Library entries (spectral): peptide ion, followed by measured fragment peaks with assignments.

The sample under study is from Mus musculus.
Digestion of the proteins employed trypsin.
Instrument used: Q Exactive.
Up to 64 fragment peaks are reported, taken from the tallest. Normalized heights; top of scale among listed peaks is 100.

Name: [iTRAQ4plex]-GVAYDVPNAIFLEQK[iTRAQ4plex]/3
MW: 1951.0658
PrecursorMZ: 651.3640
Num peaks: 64
102.06 8 Imm-E
110.07 8
120.08 41 Imm-F
136.08 54 Imm-Y
145.11 19 intact tag
159.09 10
175.12 39
184.11 9 internal-PN-CO
212.10 66 internal-PN
213.09 8
216.10 12
228.18 9
233.16 20 internal-IF-CO
243.13 9 internal-LE
261.16 7 internal-IF
280.19 16
283.14 41 internal-PNA
291.21 89 y1
293.11 17
301.20 12 b2
304.16 9
322.74 8
336.74 12
351.20 11
355.07 9
359.03 28
359.24 8
372.24 30 b3
387.26 7
401.26 62
402.25 28 y2-NH3
404.30 47
419.27 30 y2
468.79 10
482.79 24
507.31 9 a4
516.27 15
519.33 17
524.25 13
530.31 28 y3-H2O
535.30 18 b4
548.32 39 y3
559.38 13
591.33 8
632.41 8
648.32 8
661.40 38 y4
672.47 9
689.36 10
709.44 16
710.44 26
721.40 10 a6
747.44 10
749.40 100 b6
801.51 34
803.43 9
808.47 60 y5
876.48 12
921.55 10 y6
960.49 13 b8
964.57 19
1031.53 23 b9
1156.49 10
1156.65 8
Reliability: near certain, 99%

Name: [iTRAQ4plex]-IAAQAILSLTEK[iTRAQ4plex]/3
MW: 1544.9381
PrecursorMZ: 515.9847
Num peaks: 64
110.07 6
120.08 37
136.08 13
145.11 20 intact tag
159.09 6
163.12 8
173.13 11 internal-LS-CO
175.12 23
180.06 5
199.18 5
201.12 8 internal-LS
228.18 8
229.12 5
230.20 4 a1
243.10 11
252.13 10
258.19 10 b1
264.67 7
271.18 6
272.14 7
276.10 8
288.20 5
291.21 45 y1
300.18 8
301.20 7
302.15 6
329.23 6 b2
344.14 5
356.73 5
357.26 4
359.16 4
388.27 9
400.27 19 b3
401.29 6
402.25 14 y2-H2O
417.29 8
420.26 20 y2
443.24 6
478.28 6
487.30 8
492.29 4
497.32 5
498.30 7
500.33 5 a4
521.30 53 y3
528.33 61 b4
534.24 10
542.30 9
571.37 5 a5
573.34 23
597.36 5
598.36 6
599.36 100 b5
616.38 4 y4-H2O
633.32 7
634.39 16 y4
660.39 9
703.41 8 y5-H2O
712.45 28 b6
721.42 31 y5
816.49 5 y6-H2O
834.51 14 y6
894.55 7 b8-H2O
971.44 7
Reliability: near certain, 99%